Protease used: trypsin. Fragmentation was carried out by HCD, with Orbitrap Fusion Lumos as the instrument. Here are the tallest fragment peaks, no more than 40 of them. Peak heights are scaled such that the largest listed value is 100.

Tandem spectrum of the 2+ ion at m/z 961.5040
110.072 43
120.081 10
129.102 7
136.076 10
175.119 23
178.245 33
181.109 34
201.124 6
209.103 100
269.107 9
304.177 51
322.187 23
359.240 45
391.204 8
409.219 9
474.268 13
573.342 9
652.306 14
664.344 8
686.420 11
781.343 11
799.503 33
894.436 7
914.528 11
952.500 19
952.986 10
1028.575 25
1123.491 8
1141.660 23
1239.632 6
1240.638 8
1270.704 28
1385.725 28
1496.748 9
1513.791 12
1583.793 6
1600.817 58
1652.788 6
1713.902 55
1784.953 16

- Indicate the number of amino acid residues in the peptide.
  A total of 17 residues.

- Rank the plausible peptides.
  1. HALSQDEINDLLVDLAR	99%

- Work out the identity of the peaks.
  - b(2), 209.10
- y(14), 1600.82
- y(15), 1713.90
- b(3)-H2O, 304.18
- y(3), 359.24
- imm H, 110.07
- a(2), 181.11
- y(7), 799.50
- y(11), 1270.70
- y(12), 1385.73
- y(9), 1028.58
- y(1), 175.12
- y(10), 1141.66
- b(3), 322.19
- p-H2O(2+), 952.50
- y(16), 1784.95
- b(6), 652.31
- y(4), 474.27
- y(13), 1513.79
- b(7), 781.34
- y(8), 914.53
- y(6), 686.42
- p-NH3(2+), 952.99
- y(5), 573.34
- b(4), 409.22
- y(13)-NH3, 1496.75
- b(10), 1123.49
- b(8), 894.44
- internal LS, 201.12
- y(14)-NH3, 1583.79

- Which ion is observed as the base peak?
  Ion b(2) is the peak at m/z 209.103: the first 2 residues (HA), charge 1+.